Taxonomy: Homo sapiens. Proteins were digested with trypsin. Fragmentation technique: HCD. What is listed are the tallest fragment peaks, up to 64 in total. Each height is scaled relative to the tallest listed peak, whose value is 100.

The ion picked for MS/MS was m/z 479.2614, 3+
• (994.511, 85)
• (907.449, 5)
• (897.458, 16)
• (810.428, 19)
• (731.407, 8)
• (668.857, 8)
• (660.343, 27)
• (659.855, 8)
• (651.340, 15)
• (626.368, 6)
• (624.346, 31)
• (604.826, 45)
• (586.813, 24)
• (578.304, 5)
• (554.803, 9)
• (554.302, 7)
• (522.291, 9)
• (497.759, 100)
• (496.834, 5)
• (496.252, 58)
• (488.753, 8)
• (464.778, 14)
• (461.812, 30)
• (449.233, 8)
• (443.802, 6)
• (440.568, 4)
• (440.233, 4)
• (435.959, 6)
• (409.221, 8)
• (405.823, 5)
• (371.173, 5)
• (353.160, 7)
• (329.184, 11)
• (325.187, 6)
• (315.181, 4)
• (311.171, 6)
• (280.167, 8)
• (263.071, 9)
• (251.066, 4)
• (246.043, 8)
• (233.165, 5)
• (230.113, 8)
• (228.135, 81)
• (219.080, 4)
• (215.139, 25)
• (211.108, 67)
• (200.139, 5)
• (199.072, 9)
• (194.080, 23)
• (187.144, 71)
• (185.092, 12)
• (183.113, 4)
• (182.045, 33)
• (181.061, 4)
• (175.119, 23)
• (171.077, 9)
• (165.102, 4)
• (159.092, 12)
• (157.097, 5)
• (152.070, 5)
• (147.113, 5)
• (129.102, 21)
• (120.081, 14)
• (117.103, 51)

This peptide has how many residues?
12 residues.

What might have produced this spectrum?
#1 VQTLPSWKSSFR - very high

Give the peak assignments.
immonium F 120.081; int(PS-CO) 157.097; immonium W 159.092; y1 175.119; int(PS) 185.092; int(TL-CO) 187.144; a2 200.139; b2-NH3 211.108; int(TL) 215.139; b2 228.135; int(QT) 230.113; b3-H2O 311.171; int(WK) 315.181; b3 329.184; int(PSW-H2O) 353.160; int(PSW) 371.173; y3 409.221; y7²⁺ 449.233; y8-H2O²⁺ 488.753; y4 496.252; y8²⁺ 497.759; b5-NH3 522.291; y9²⁺ 554.302; y9²⁺ isotope 554.803; y10²⁺ 604.826; y5 624.346; y11-H2O²⁺ 659.855; y11-NH3²⁺ 660.343; y11²⁺ 668.857; y6 810.428; y7 897.458; y8 994.511

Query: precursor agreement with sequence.
Calculated m/z: 479.2613; error: +0.3 ppm.